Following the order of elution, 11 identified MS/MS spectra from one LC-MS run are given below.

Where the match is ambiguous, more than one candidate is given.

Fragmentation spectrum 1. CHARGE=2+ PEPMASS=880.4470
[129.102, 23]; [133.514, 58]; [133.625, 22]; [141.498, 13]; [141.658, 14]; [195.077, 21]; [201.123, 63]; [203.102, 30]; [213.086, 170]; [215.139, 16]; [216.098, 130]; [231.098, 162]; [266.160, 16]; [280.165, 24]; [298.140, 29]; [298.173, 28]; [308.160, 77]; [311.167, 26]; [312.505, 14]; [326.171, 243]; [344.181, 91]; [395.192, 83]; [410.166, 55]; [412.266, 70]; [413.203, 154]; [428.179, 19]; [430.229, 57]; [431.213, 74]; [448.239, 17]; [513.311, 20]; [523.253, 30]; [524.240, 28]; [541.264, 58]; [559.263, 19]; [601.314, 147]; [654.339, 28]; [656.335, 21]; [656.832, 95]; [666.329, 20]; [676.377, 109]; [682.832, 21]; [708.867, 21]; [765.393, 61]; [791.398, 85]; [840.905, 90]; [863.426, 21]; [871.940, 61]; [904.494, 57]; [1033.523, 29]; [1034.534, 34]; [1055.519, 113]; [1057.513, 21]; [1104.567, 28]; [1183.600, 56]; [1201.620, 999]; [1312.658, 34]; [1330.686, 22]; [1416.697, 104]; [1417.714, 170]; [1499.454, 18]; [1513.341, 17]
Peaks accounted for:
412.266,y3 +HKK
513.311,y4 +T
676.377,y5 +Y
791.398,y6 +D
904.494,y7 +I
1033.523,y8 +E
1104.567,y9 +A
1201.620,y10 +P
601.314,y10^2+
1416.697,y12 +SQ
708.867,y12^2+
765.393,y13^2+ +I
231.098,b2 +ET
344.181,b3 +I
431.213,b4 +S
559.263,b5 +Q
656.335,b6 +P
129.102,y1-H2O
1183.600,y10-H2O
1312.658,y11-NH3
656.832,y11-NH3^2+
213.086,b2-H2O
326.171,b3-H2O
413.203,b4-H2O
541.264,b5-H2O
203.102,a2
871.940,p-NH3^2+
201.123,internal IS
215.139,internal TI
216.098,internal SQ
266.160,internal HK
298.140,internal PAE
430.229,internal TISQ
1034.534,y8 iso1
Peptide call: ETISQPAEIDYTHKK
How sure: 99%
Precursor mass error: +0.4 ppm
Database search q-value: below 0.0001
From protein: Elongation factor G (fusA, A1B023)

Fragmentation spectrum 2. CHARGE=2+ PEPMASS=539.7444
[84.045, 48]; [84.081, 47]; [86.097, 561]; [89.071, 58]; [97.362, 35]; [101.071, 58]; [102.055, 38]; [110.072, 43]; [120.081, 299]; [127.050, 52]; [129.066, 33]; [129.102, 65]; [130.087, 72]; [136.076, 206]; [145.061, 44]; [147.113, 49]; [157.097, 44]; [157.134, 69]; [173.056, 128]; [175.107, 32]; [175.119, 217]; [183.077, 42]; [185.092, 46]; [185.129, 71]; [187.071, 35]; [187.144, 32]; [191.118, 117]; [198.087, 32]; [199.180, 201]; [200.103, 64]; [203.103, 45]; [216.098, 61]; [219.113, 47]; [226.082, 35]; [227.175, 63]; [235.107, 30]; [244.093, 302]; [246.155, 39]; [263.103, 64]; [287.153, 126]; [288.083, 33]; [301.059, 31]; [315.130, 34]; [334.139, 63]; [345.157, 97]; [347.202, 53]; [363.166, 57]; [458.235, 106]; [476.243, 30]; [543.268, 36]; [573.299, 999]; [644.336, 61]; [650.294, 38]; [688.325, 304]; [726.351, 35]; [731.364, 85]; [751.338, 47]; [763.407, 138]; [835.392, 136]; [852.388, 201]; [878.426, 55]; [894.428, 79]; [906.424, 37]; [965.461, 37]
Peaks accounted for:
175.119,y1 +R
246.155,y2 +A
347.202,y3 +T
476.243,y4 +E
573.299,y5 +P
287.153,y5^2+
688.325,y6 +D
835.392,y7 +F
906.424,y8 +A
173.056,b2 +GD
244.093,b3 +A
458.235,y4-H2O
226.082,b3-H2O
145.061,a2
216.098,a3
187.071,internal DA
191.118,internal AF-CO
219.113,internal AF
235.107,internal FD-CO
263.103,internal FD
334.139,internal DAF
84.045,imm(E-H2O)
102.055,imm(E)
120.081,imm(F)
Peptide call: GDAFDPETAR
How sure: 99%
Precursor mass error: +1.4 ppm
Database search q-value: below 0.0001
From protein: Peptidyl-dipeptidase Dcp, Metallo peptidase, MEROPS family M03A (Pden_1944, A1B3E3)

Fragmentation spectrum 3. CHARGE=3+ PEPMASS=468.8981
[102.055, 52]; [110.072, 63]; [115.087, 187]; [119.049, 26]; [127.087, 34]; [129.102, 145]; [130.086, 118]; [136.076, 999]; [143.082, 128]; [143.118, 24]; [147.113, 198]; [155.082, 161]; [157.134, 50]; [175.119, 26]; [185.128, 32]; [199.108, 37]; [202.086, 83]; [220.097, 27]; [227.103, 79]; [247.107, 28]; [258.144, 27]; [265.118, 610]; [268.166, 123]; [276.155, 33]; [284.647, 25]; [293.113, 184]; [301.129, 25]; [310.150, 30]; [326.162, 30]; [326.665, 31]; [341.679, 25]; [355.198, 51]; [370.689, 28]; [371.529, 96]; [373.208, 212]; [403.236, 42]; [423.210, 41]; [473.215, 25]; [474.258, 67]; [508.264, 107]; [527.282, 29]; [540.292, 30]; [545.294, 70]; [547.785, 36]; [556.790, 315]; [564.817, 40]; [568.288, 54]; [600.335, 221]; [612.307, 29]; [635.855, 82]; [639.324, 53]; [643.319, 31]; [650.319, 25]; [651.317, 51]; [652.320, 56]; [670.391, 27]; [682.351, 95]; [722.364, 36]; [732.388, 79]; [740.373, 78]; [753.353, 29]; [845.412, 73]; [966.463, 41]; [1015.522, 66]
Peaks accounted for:
147.113,y1 +K
276.155,y2 +E
373.208,y3 +P
474.258,y4 +T
545.294,y5 +A
682.351,y6 +H
341.679,y6^2+
845.412,y7 +Y
423.210,y7^2+
1015.522,y9 +GL
508.264,y9^2+
556.790,y10^2+ +P
371.529,y10^3+
293.113,b2 +YE
129.102,y1-H2O
130.086,y1-NH3
258.144,y2-H2O
355.198,y3-H2O
527.282,y5-H2O
547.785,y10-H2O^2+
612.307,y11-H2O^2+
265.118,a2
127.087,internal PG-CO
155.082,internal PG
199.108,internal TP
227.103,internal EP
268.166,internal PGL
301.129,internal YH
310.150,internal HAT
473.215,internal YHAT
568.288,internal PGLYH
639.324,internal PGLYHA
102.055,imm(E)
110.072,imm(H)
136.076,imm(Y)
Peptide call: YEPGLYHATPEK
How sure: 99%
Precursor mass error: +0.2 ppm
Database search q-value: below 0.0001
From protein: Putative phosphohistidine phosphatase, SixA (Pden_0881, A1B0E8)

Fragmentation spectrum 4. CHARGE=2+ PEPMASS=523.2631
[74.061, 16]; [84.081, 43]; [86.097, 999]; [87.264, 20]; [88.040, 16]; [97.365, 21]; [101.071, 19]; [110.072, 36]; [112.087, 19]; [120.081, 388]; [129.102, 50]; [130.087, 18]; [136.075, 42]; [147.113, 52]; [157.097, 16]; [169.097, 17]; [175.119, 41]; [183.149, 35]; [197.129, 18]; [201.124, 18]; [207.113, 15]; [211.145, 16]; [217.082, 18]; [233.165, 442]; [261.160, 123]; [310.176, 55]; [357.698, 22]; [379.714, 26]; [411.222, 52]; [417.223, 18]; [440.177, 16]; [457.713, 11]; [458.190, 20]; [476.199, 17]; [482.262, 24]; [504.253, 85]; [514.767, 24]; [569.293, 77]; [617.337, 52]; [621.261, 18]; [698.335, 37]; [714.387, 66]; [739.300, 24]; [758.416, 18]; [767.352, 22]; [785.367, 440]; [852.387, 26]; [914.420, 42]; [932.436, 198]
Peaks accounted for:
147.113,y1 +K
310.176,y2 +Y
411.222,y3 +T
482.262,y4 +A
569.293,y5 +S
698.335,y6 +E
785.367,y7 +S
932.436,y8 +F
261.160,b2 +IF
129.102,y1-H2O
130.087,y1-NH3
767.352,y7-H2O
914.420,y8-H2O
457.713,y8-H2O^2+
233.165,a2
217.082,internal SE
74.061,imm(T)
84.081,imm(K-NH3)
86.097,imm(L/I)
120.081,imm(F)
136.075,imm(Y)
Peptide call: IFSESATYK
How sure: 99%
Precursor mass error: -1.1 ppm
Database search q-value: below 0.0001
From protein: Adenylyl/Guanylyl and SMODS C-terminal sensor domain-containing protein (Pden_0112, A1AY85)
Likely co-fragmented peptide: VDGHTDNLPLSGQGR [z=3] - y1 175.119, y4 417.223, y5 504.253, y6 617.337, y7 714.387, b7 739.300, b8 852.387

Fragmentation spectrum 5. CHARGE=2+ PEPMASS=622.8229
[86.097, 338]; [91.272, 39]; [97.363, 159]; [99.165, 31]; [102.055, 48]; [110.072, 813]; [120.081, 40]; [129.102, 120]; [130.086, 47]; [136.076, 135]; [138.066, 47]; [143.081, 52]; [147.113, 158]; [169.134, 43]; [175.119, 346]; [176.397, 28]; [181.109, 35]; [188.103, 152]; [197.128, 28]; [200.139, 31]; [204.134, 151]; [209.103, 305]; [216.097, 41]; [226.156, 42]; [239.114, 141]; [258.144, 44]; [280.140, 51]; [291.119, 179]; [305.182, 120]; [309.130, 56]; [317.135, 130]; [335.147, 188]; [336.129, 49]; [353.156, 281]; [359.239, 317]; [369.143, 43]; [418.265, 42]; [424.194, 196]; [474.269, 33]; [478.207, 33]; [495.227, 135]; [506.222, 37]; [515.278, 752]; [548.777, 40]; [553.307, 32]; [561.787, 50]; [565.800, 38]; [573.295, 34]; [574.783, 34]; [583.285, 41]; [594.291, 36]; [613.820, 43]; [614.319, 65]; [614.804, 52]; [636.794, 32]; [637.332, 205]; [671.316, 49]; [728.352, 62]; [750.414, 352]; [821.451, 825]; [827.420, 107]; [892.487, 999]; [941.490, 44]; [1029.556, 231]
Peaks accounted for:
175.119,y1 +R
359.239,y3 +AL
474.269,y4 +D
637.332,y5 +Y
750.414,y6 +I
821.451,y7 +A
892.487,y8 +A
1029.556,y9 +H
515.278,y9^2+
565.800,y10^2+ +T
216.097,b2 +NT
353.156,b3 +H
424.194,b4 +A
495.227,b5 +A
335.147,b3-H2O
336.129,b3-NH3
478.207,b5-NH3
239.114,b5-H2O^2+
188.103,a2
613.820,p-H2O^2+
143.081,internal AA
181.109,internal HA-CO
209.103,internal HA
280.140,internal HAA
86.097,imm(L/I)
110.072,imm(H)
136.076,imm(Y)
614.319,p-H2O^2+ iso1
Peptide call: NTHAAIYDALR
How sure: 99%
Precursor mass error: +0.3 ppm
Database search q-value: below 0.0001
From protein: NADH:flavin oxidoreductase/NADH oxidase (Pden_1197, A1B1A8)

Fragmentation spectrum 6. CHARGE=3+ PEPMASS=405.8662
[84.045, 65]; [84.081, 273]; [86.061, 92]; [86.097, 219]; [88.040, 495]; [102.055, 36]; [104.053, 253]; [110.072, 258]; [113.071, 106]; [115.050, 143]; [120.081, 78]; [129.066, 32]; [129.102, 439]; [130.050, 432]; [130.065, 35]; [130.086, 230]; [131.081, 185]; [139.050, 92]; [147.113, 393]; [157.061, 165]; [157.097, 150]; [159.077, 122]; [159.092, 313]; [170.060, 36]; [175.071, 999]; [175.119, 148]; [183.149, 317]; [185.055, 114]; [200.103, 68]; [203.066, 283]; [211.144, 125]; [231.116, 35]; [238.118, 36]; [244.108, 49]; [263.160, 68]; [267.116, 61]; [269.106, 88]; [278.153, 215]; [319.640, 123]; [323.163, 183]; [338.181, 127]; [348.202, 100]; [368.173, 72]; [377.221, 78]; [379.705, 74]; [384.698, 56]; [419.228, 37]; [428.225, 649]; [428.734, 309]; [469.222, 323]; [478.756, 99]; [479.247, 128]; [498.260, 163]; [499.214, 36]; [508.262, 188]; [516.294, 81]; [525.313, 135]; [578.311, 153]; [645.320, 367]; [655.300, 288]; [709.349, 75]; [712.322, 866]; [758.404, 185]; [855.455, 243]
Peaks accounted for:
147.113,y1 +K
278.153,y2 +M
377.221,y3 +V
508.262,y4 +M
645.320,y5 +H
323.163,y5^2+
758.404,y6 +L
379.705,y6^2+
855.455,y7 +P
478.756,y8^2+ +T
203.066,b2 +DS
129.102,y1-H2O
130.086,y1-NH3
498.260,y9-H2O^2+
185.055,b2-H2O
88.040,a1
175.071,a2
131.081,internal GT-CO
159.077,internal GT
183.149,internal PL-CO
211.144,internal PL
231.116,internal MV
269.106,internal HM
348.202,internal PLH
368.173,internal HMV
499.214,internal HMVM
578.311,internal PLHMV
709.349,internal PLHMVM
84.081,imm(K-NH3)
86.097,imm(L/I)
104.053,imm(M)
110.072,imm(H)
Peptide call: DSGTPLHMVMK
How sure: 99%
Precursor mass error: -1.6 ppm
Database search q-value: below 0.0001
From protein: Chaperone protein DnaK (dnaK, A1B4E9)

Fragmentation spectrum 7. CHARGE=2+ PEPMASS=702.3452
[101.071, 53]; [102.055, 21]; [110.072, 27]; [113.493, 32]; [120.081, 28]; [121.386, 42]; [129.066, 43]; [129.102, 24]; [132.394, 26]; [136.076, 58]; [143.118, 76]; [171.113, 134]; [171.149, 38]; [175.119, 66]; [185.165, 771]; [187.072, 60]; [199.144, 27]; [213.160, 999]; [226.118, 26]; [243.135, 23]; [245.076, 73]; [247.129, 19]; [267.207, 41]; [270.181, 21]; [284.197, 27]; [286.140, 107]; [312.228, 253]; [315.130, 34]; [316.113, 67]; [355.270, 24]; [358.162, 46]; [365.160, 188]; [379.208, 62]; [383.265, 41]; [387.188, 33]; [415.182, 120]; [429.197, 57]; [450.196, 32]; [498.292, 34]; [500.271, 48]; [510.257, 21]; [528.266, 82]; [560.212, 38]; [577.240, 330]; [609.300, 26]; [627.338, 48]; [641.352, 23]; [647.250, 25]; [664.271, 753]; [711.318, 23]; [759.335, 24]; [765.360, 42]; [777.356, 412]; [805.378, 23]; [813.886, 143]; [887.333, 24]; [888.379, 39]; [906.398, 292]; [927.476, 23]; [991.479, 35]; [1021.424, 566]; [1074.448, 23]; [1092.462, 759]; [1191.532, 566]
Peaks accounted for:
175.119,y1 +R
365.160,y3 +SC
577.240,y5 +PD
664.271,y6 +S
777.356,y7 +I
906.398,y8 +E
1021.424,y9 +D
1092.462,y10 +A
1191.532,y11 +V
213.160,b2 +LV
312.228,b3 +V
383.265,b4 +A
498.292,b5 +D
627.338,b6 +E
560.212,y5-NH3
647.250,y6-NH3
888.379,y8-H2O
1074.448,y10-H2O
185.165,a2
355.270,a4
143.118,internal VA-CO
171.113,internal VA
171.149,internal VV-CO
187.072,internal AD
199.144,internal VV
243.135,internal EI
245.076,internal DE
270.181,internal VVA
286.140,internal VAD
316.113,internal ADE
358.162,internal DEI
415.182,internal VADE
429.197,internal ADEI
102.055,imm(E)
Peptide call: LVVADEISPDSCR
How sure: 90%
From protein: Phosphoribosylaminoimidazole-succinocarboxamide synthase (purC, A1B601)

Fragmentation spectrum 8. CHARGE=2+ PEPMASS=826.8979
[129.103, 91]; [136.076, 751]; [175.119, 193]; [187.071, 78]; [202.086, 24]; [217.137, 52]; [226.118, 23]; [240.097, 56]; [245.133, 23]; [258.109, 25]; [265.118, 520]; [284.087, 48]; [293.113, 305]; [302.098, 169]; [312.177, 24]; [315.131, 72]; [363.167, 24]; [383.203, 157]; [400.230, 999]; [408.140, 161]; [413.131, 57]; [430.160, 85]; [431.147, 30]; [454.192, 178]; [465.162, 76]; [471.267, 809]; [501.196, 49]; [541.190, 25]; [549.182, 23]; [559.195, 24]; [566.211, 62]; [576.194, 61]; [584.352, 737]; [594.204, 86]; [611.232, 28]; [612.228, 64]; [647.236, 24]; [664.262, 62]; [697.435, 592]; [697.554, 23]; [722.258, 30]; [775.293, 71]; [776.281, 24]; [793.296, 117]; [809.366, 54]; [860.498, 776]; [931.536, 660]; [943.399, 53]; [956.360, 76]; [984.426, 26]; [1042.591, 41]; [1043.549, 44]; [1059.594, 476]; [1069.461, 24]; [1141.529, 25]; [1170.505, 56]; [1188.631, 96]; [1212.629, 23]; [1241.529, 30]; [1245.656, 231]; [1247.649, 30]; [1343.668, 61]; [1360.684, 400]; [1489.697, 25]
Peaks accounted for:
175.119,y1 +R
400.230,y3 +PQ
471.267,y4 +A
584.352,y5 +L
697.435,y6 +I
860.498,y7 +Y
931.536,y8 +A
1059.594,y9 +Q
1188.631,y10 +E
1245.656,y11 +G
1360.684,y12 +D
293.113,b2 +YE
408.140,b3 +D
465.162,b4 +G
594.204,b5 +E
722.258,b6 +Q
793.296,b7 +A
956.360,b8 +Y
383.203,y3-NH3
1343.668,y12-NH3
576.194,b5-H2O
775.293,b7-H2O
265.118,a2
566.211,a5
187.071,internal GE
226.118,internal PQ
240.097,internal EQ-H2O
258.109,internal EQ
284.087,internal EDG-H2O
302.098,internal EDG
315.131,internal GEQ
363.167,internal QAY
136.076,imm(Y)
Peptide call: YEDGEQAYILAPQR
How sure: 99%
Precursor mass error: -1.8 ppm
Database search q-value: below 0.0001
From protein: Large ribosomal subunit protein uL2 (rplB, A1B030)

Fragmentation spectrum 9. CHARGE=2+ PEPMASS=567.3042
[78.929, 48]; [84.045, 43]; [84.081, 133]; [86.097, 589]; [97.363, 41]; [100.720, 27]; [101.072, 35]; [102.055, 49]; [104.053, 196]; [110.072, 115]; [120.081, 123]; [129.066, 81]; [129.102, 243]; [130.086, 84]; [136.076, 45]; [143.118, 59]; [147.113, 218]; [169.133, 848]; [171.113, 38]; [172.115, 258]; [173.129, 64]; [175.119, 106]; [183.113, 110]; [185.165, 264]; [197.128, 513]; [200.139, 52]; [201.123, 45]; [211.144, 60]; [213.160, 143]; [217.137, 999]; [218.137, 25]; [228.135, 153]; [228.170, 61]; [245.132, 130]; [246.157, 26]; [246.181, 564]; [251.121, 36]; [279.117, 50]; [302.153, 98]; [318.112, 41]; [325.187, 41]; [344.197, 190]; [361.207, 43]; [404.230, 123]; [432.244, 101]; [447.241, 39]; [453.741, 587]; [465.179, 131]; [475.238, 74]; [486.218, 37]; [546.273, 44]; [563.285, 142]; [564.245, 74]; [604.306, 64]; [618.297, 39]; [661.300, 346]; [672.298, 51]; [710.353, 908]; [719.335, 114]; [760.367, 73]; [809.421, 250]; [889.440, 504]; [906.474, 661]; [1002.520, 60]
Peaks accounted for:
147.113,y1 +K
246.181,y2 +V
361.207,y3 +D
432.244,y4 +A
563.285,y5 +M
710.353,y6 +F
809.421,y7 +V
906.474,y8 +P
453.741,y8^2+
129.066,b2 +AG
228.135,b3 +V
325.187,b4 +P
129.102,y1-H2O
130.086,y1-NH3
228.170,y2-H2O
889.440,y8-NH3
101.072,a2
200.139,a3
169.133,internal VP-CO
197.128,internal VP
251.121,internal FM-CO
279.117,internal FM
318.112,internal MAD
344.197,internal PVF
465.179,internal FMAD
475.238,internal PVFM
546.273,internal PVFMA
661.300,internal PVFMAD
84.081,imm(K-NH3)
104.053,imm(M)
120.081,imm(F)
Peptide call: AGVPVFMADVK
How sure: 99%
Precursor mass error: -1.1 ppm
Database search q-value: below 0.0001
From protein: Helicase HerA-like C-terminal domain-containing protein (Pden_1380, A1B1T7)
Likely co-fragmented peptide: MIGLDAEWAK [z=2] - b2 245.132, b3 302.153, y3 404.230, y5 604.306, y6 719.335, y9 1002.520

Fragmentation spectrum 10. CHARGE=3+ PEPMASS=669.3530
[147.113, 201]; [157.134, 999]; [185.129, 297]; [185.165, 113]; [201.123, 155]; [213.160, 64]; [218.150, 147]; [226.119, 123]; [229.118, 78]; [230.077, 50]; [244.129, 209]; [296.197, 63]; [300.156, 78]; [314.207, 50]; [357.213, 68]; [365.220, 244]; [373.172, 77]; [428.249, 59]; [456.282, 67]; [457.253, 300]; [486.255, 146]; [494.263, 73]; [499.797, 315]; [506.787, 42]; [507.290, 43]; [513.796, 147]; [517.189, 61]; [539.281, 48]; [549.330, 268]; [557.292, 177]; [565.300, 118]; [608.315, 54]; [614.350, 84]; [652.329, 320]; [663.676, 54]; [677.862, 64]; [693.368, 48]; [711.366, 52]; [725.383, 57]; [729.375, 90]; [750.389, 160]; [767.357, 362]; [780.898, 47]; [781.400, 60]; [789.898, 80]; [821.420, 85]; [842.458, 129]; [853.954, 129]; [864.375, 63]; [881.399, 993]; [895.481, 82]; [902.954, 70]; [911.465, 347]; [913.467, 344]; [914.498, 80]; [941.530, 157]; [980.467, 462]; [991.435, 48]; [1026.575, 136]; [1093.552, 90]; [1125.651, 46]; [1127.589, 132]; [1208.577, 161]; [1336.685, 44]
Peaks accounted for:
147.113,y1 +K
218.150,y2 +A
365.220,y3 +F
494.263,y4 +E
565.300,y5 +A
652.329,y6 +S
767.357,y7 +D
881.399,y8 +N
980.467,y9 +V
1093.552,y10 +I
1208.577,y11 +D
1336.685,y12 +K
725.383,y13^2+ +I
789.898,y14^2+ +E
853.954,y15^2+ +K
911.465,y16^2+ +D
185.129,b2 +AI
300.156,b3 +D
428.249,b4 +K
557.292,b5 +E
457.253,b8^2+ +IKD
1026.575,b9 +I
513.796,b9^2+
1125.651,b10 +V
677.862,b12^2+ +ND
821.420,b15^2+ +SAE
201.123,y2-NH3
864.375,y8-NH3
780.898,y14-H2O^2+
902.954,y16-NH3^2+
539.281,b5-H2O
895.481,b8-H2O
157.134,a2
663.676,p-NH3^3+
185.165,internal IV-CO
213.160,internal IV
229.118,internal ID
230.077,internal ND
244.129,internal DK
357.213,internal IDK
373.172,internal DKE
456.282,internal KDIV
486.255,internal IDKE
781.400,y14-H2O^2+ iso1
Peptide call: AIDKEIKDIVNDSAEFAK
How sure: 99%
Precursor mass error: +0.2 ppm
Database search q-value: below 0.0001
From protein: Pyruvate dehydrogenase E1 component subunit alpha (pdhA, A1B8W4)

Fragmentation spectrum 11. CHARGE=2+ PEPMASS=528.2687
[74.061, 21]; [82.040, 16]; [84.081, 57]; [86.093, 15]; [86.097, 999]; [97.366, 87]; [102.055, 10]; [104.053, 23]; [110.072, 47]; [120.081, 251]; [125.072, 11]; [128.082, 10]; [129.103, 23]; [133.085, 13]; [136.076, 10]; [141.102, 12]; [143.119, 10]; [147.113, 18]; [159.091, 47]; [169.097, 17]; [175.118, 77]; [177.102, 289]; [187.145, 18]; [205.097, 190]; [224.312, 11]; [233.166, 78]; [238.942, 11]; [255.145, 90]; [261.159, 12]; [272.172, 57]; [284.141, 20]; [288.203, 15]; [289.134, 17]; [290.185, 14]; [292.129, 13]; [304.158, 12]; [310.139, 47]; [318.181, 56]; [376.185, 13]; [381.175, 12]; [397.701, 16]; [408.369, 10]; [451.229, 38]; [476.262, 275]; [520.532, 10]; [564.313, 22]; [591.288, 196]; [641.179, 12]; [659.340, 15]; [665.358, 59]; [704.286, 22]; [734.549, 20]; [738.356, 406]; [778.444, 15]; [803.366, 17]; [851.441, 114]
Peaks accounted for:
175.118,y1 +R
272.172,y2 +P
476.262,y4 +GF
591.288,y5 +D
738.356,y6 +F
851.441,y7 +I
205.097,b2 +GF
318.181,b3 +I
255.145,y2-NH3
177.102,a2
290.185,a3
233.166,internal FI-CO
261.159,internal FI
376.185,internal IFD
86.097,imm(L/I)
120.081,imm(F)
Peptide call: GFIFDGFPR
How sure: 99%
Precursor mass error: -0.7 ppm
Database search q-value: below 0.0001
From protein: Adenylate kinase (adk, A1B049)

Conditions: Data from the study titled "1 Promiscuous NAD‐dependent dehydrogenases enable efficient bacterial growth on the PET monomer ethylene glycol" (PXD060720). Biological source: Paracoccus denitrificans SD1. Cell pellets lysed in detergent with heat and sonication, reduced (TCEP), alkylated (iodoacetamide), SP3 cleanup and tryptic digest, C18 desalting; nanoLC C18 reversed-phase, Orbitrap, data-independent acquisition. Conditions of this sample: material: cells. Protease used: trypsin. Spectra from Orbitrap Exploris 480, fragmentation method HCD.